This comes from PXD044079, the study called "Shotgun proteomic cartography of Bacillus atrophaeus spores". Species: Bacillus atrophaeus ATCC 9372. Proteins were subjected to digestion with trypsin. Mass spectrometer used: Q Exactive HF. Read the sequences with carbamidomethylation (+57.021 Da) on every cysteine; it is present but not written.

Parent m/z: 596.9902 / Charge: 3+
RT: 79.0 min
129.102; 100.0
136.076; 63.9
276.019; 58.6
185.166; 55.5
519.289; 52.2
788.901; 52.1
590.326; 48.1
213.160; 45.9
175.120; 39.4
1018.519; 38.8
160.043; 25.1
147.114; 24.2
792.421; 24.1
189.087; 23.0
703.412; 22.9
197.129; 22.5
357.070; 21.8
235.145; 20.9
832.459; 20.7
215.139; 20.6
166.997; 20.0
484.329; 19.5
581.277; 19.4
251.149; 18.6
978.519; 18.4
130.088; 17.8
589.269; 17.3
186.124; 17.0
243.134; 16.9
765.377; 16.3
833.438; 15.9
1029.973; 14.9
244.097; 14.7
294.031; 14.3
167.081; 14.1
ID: VLLEMGKGEEIAGSSIR
Est. probability: 0.90
Chemical formula: C76H133N21O26S | Calculated monoisotopic mass: 1787.9451 Da | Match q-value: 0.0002 | From protein: Cysteine desulfurase (BATR1942_12530, A0ABM5M027) | Measured neutral mass: 1787.949 Da | Stretches of unproven order: V1-L2, L3-K7, G8-E9, G13-I16
Matched peaks: 175.120 is y1, 185.166 is a2, 213.160 is b2, 519.289 is y5, 590.326 is y6, 703.412 is y7, 788.901 is y15 2+, 832.459 is y8, 1018.519 is y10